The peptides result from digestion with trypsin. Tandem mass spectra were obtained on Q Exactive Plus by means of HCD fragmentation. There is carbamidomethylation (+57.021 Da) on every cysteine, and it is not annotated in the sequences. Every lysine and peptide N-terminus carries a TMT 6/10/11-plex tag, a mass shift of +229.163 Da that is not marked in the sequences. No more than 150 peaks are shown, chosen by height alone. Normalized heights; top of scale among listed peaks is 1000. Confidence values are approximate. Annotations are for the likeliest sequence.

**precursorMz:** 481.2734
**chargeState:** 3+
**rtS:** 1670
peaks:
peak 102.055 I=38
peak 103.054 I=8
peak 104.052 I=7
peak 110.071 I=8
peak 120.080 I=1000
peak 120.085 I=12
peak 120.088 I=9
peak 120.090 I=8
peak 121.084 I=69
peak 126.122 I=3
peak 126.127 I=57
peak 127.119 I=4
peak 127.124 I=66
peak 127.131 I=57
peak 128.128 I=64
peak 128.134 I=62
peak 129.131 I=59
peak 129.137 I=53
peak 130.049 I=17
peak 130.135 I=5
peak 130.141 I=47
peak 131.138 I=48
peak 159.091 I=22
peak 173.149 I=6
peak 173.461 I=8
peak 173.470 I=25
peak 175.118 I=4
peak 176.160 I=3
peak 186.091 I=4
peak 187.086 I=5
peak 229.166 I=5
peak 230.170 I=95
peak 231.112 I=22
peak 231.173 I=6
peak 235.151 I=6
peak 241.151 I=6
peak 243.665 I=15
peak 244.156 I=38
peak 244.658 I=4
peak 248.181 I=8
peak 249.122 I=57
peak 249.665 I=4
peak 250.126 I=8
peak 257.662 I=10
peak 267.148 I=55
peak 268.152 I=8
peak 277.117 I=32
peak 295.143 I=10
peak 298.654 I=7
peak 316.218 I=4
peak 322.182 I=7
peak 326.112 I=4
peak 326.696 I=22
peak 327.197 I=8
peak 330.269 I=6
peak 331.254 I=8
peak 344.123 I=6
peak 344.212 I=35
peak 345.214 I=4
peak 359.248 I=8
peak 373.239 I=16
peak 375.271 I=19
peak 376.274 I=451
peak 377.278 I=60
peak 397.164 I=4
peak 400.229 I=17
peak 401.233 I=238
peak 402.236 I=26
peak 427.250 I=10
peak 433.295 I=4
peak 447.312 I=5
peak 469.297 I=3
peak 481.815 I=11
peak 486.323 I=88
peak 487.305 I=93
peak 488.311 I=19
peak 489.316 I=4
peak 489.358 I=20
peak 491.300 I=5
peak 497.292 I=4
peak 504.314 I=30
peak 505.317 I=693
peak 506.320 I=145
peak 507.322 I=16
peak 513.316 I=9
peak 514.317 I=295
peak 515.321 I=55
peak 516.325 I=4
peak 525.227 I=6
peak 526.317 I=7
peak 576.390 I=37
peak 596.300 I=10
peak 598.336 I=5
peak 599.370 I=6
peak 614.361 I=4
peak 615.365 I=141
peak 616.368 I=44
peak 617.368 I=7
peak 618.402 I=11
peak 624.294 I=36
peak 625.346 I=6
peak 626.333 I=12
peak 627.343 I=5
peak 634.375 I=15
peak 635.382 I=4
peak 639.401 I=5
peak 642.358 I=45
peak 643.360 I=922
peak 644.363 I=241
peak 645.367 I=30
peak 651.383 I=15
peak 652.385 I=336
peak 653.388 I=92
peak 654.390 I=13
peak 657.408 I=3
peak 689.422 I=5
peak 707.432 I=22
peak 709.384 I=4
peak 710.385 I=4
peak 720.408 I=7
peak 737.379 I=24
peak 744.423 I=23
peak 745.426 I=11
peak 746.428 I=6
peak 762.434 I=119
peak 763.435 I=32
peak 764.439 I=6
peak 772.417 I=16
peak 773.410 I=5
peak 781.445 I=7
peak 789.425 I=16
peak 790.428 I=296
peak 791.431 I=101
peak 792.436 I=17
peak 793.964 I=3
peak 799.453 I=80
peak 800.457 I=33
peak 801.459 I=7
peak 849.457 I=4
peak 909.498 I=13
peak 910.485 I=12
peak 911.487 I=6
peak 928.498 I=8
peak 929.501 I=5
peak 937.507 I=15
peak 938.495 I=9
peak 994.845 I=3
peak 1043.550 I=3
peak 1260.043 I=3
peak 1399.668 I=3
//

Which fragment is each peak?
- E immonium, 102.055
- F immonium, 120.080
- reporter ion, 126.122
- reporter ion, 126.127
- reporter ion, 127.119
- reporter ion, 127.124
- reporter ion, 127.131
- reporter ion, 128.128
- reporter ion, 128.134
- reporter ion, 129.131
- reporter ion, 129.137
- reporter ion, 130.135
- reporter ion, 130.141
- reporter ion, 131.138
- cleaved tag, 230.170
- cleaved tag isotope, 231.173
- y2-H2O++, 244.156
- y2-H2O++ isotope, 244.658
- int EF-CO, 249.122
- int EF-CO isotope, 250.126
- int FF-CO, 267.148
- int FF-CO isotope, 268.152
- int EF, 277.117
- int FF, 295.143
- a1, 316.218
- y3++, 326.696
- y3++ isotope, 327.197
- b1, 344.212
- b1 isotope, 345.214
- y1-NH3, 359.248
- a2, 373.239
- y1, 376.274
- y1 isotope, 377.278
- y4++, 400.229
- b2, 401.233
- b2 isotope, 402.236
- a3, 486.323
- y2-H2O, 487.305
- y2-H2O isotope, 488.311
- y2-H2O 2nd isotope, 489.316
- b3-NH3, 497.292
- y2, 505.317
- y2 isotope, 506.320
- y2 2nd isotope, 507.322
- b3, 514.317
- b3 isotope, 515.321
- b3 2nd isotope, 516.325
- a4, 615.365
- a4 isotope, 616.368
- a4 2nd isotope, 617.368
- b4-H2O, 625.346
- b4-NH3, 626.333
- y3-H2O, 634.375
- y3-H2O isotope, 635.382
- b4, 643.360
- b4 isotope, 644.363
- b4 2nd isotope, 645.367
- y3, 652.385
- y3 isotope, 653.388
- y3 2nd isotope, 654.390
- a5, 762.434
- a5 isotope, 763.435
- a5 2nd isotope, 764.439
- b5-H2O, 772.417
- y4-H2O, 781.445
- b5, 790.428
- b5 isotope, 791.431
- b5 2nd isotope, 792.436
- y4, 799.453
- y4 isotope, 800.457
- y4 2nd isotope, 801.459
- y5-H2O, 910.485
- y5-H2O isotope, 911.487
- y5, 928.498
- y5 isotope, 929.501

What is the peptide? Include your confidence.
1. NGLEFFEK (near certain, 99%)